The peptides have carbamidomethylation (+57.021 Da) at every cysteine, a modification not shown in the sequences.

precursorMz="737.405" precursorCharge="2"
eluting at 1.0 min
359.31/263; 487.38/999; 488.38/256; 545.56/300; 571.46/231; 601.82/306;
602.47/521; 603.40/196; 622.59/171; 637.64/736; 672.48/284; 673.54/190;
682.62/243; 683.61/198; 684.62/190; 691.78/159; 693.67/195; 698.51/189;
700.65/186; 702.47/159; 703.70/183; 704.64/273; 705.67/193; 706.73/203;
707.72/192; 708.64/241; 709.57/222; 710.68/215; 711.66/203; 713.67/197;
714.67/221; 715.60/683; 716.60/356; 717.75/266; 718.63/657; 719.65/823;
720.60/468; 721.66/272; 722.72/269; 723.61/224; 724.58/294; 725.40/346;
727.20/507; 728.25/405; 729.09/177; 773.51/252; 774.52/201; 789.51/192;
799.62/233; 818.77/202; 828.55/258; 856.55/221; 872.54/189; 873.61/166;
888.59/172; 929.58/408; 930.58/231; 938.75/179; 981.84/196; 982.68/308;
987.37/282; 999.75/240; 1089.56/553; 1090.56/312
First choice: SLAICTLLDKPSR
Estimated confidence: near certain
Mods: only the fixed ones; Chemical formula: C63H112N18O20S; Calculated monoisotopic mass: 1472.8021 Da; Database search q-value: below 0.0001; Order taken from the database: S1-L2, P11-R13
Ions assigned: 359.31 is y3; 487.38 is y4; 488.38 is y4 isotope; 545.56 is y9^2 or b5; 601.82 is y10^2; 602.47 is y5; 603.40 is y5 isotope; 637.64 is y11^2; 715.60 is y6; 716.60 is y6 isotope; 828.55 is y7; 872.54 is b8; 929.58 is y8; 930.58 is y8 isotope; 1089.56 is y9; 1090.56 is y9 isotope

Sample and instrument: Protease used: trypsin. Run on LTQ Orbitrap Velos. Fragments were measured at unit resolution, so match them within 0.5 m/z.